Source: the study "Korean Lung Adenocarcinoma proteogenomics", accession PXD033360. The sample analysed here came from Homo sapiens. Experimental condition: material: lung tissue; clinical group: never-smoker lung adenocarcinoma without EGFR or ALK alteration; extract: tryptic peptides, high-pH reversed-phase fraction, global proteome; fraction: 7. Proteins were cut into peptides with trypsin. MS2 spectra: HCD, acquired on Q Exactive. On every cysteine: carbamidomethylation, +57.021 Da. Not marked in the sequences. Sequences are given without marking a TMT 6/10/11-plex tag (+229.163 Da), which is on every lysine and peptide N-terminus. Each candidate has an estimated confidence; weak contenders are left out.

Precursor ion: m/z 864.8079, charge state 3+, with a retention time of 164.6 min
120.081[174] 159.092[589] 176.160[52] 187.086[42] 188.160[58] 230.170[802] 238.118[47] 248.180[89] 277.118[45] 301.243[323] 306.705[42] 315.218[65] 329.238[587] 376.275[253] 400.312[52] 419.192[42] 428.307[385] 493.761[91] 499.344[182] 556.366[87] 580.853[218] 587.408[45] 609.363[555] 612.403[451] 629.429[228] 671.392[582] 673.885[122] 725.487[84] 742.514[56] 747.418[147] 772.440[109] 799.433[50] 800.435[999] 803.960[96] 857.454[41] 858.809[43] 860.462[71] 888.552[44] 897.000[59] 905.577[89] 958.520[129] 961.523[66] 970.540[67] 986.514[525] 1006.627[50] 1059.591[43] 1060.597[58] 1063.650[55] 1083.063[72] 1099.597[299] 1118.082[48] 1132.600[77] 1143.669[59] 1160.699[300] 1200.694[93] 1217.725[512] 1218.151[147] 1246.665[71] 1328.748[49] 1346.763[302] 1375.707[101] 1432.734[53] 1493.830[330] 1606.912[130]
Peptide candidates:
1) VVAGDEWLFEGPGTYIPRK - 90%
Modifications: only the fixed ones | Chemical formula: C116[13C]8H188N26[15N]2O32 | Calculated mass: 2591.4154 Da | Mass error: -5.2 ppm | Matched intensity: 92% | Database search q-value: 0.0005 | Source protein: Major vault protein (MVP, Q14764) | Location: 137-155 | Taxon: Homo sapiens | Residues whose order the peaks leave open: P17-R18
Fragment ions: 376.275 y1 | 629.429 y3 | 315.218 y3++ | 742.514 y4 | 905.577 y5 | 1006.627 y6 | 1063.650 y7 | 1160.699 y8 | 580.853 y8++ | 1217.725 y9 | 609.363 y9++ | 1346.763 y10 | 673.885 y10++ | 1493.830 y11 | 747.418 y11++ | 1606.912 y12 | 803.960 y12++ | 897.000 y13++ | 961.523 y14++ | 1083.063 y17++ | 1132.600 y18++ | 329.238 b1 | 428.307 b2 | 499.344 b3 | 556.366 b4 | 671.392 b5 | 800.435 b6 | 986.514 b7 | 1099.597 b8 | 1246.665 b9 | 1375.707 b10 | 1432.734 b11 | 612.403 y3-NH3 | 306.705 y3-NH3++ | 725.487 y4-NH3 | 888.552 y5-NH3 | 1143.669 y8-NH3 | 1200.694 y9-NH3 | 1328.748 y10-H2O | 301.243 a1 | 400.312 a2 | 772.440 a6 | 958.520 a7 | 858.809 precursor-H2O+++ | 277.118 internal FE | 419.192 internal PGTY | 120.081 imm F | 159.092 imm W | 230.170 whole tag